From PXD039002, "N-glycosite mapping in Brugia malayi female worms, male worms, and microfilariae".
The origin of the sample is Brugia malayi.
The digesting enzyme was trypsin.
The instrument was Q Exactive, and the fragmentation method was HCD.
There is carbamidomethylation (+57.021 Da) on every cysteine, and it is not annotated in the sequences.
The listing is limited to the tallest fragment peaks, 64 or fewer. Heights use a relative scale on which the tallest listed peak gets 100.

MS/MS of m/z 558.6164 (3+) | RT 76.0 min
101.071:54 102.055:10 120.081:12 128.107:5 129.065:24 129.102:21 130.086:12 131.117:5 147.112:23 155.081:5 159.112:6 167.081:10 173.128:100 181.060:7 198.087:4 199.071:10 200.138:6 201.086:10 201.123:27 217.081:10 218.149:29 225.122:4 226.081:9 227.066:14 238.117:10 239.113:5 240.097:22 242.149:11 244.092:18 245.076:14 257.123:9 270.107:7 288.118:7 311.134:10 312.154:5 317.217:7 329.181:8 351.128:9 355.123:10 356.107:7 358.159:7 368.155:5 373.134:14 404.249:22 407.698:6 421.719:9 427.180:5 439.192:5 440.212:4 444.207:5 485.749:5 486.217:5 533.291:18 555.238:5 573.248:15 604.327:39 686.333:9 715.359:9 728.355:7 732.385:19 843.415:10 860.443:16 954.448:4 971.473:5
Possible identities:
#1 SLQDELQQQAESVAK (99%)
PTMs: none
Formula: C69H116N20O28
Theoretical neutral mass: 1672.8268 Da
Precursor mass error: +0.3 ppm
Matched intensity: 79%
Backbone bonds with an ion: 13 of 14
Observed mass: 1672.827 Da
Fragment assignments: 147.112 [y(1)], 218.149 [y(2)], 317.217 [y(3)], 159.112 [y(3)^2+], 404.249 [y(4)], 533.291 [y(5)], 604.327 [y(6)], 732.385 [y(7)], 860.443 [y(8)], 201.123 [b(2)], 329.181 [b(3)], 444.207 [b(4)], 573.248 [b(5)], 686.333 [b(6)], 129.102 [y(1)-H2O], 130.086 [y(1)-NH3], 200.138 [y(2)-H2O], 715.359 [y(7)-NH3], 843.415 [y(8)-NH3], 421.719 [y(8)-H2O^2+], 971.473 [y(9)-NH3], 485.749 [y(9)-H2O^2+], 728.355 [y(13)-H2O^2+], 312.154 [b(3)-NH3], 427.180 [b(4)-NH3], 555.238 [b(5)-H2O], 173.128 [a(2)], 199.071 [int. ES-H2O], 201.086 [int. AE], 217.081 [int. ES], 227.066 [int. DE-H2O], 242.149 [int. LQ], 244.092 [int. QD], 245.076 [int. DE], 257.123 [int. QQ], 270.107 [int. AES-H2O], 288.118 [int. AES], 355.123 [int. QDE-H2O], 358.159 [int. DEL], 373.134 [int. QDE], 486.217 [int. LQDE], 101.071 [immonium Q], 102.055 [immonium E]